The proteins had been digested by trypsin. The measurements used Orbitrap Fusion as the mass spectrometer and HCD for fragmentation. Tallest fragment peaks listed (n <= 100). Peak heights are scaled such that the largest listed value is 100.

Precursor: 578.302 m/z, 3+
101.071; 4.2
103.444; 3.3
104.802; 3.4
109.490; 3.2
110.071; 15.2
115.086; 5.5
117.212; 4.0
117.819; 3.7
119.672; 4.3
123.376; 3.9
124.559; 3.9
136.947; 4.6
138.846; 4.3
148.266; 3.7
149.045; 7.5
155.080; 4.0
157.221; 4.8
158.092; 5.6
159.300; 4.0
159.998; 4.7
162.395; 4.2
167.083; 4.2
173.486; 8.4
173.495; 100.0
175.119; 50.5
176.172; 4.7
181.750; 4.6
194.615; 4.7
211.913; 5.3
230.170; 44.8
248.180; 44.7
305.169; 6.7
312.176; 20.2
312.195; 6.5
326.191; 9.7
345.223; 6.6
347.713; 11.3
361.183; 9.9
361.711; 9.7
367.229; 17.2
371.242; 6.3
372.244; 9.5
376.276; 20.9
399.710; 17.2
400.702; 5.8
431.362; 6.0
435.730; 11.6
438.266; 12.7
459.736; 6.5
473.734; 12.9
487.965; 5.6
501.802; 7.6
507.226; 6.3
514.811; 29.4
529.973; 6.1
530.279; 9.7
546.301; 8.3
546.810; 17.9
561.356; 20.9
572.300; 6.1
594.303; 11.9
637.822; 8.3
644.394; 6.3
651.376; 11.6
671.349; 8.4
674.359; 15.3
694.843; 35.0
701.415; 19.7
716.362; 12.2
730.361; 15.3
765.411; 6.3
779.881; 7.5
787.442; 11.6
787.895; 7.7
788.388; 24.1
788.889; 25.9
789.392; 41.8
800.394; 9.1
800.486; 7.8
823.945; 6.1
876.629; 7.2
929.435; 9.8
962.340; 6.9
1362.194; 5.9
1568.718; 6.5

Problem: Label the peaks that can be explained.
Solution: 175.119 = y(1), 345.223 = y(3), 546.301 = y(5), 674.359 = y(6), 787.442 = y(7), 372.244 = b(2), 473.734 = b(6)^2, 530.279 = b(7)^2, 594.303 = b(8)^2, 637.822 = b(9)^2, 694.843 = b(10)^2, 730.361 = b(11)^2, 158.092 = y(1)-NH3, 671.349 = b(4)-NH3, 800.394 = b(5)-NH3, 400.702 = b(5)-NH3^2, 929.435 = b(6)-NH3, 572.300 = prec-H2O^3, 101.071 = Imm-Q, 230.170 = intact tag

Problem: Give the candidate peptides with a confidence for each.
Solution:
1. [+229.1629]-AAC[+57.0215]REEIQSNAVR - high

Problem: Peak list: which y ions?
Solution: y1, y3, y5, y6 and y7.

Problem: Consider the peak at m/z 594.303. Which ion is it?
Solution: m/z 594.303 is identified as b(8)^2, representing the first 8 residues (AACREEIQ), charge 2+.

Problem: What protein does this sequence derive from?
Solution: Xin actin binding repeat containing 1 (XIRP1, A0A8D1GT57), residues 277 to 289; number of other genes with the same peptide: 1.